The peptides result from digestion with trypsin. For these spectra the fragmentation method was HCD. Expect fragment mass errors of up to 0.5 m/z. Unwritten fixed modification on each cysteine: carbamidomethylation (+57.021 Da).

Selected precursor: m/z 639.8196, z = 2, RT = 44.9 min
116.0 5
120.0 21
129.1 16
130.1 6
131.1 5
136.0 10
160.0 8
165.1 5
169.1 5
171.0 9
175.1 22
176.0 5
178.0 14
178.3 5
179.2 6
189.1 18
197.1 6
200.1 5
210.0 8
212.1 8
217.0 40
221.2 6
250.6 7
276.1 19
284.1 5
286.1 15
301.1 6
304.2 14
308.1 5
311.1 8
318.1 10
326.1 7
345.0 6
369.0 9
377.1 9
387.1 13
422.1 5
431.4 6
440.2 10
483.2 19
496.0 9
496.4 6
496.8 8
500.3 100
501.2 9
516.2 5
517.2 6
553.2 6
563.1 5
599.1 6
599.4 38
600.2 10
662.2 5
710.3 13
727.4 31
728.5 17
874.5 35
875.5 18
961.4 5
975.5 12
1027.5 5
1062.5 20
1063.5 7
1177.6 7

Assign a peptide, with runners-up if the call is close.
TDSTFQVPVER (confidence 99%)

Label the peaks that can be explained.
- 120.0: imm. F
- 175.1: y1
- 189.1: a2
- 200.1: b2-NH3
- 217.0: b2
- 276.1: a3
- 286.1: b3-H2O or y2-H2O
- 304.2: y2 or b3
- 387.1: b4-H2O
- 483.2: y4-NH3
- 500.3: y4
- 501.2: y4 isotope
- 599.4: y5
- 600.2: y5 isotope
- 662.2: b6-H2O
- 710.3: y6-NH3
- 727.4: y6
- 728.5: y6 isotope
- 874.5: y7
- 875.5: y7 isotope
- 975.5: y8 or b9
- 1062.5: y9
- 1063.5: y9 isotope
- 1177.6: y10

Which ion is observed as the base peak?
m/z 500.3 corresponds to y4, i.e. the last 4 residues (PVER), charge 1+.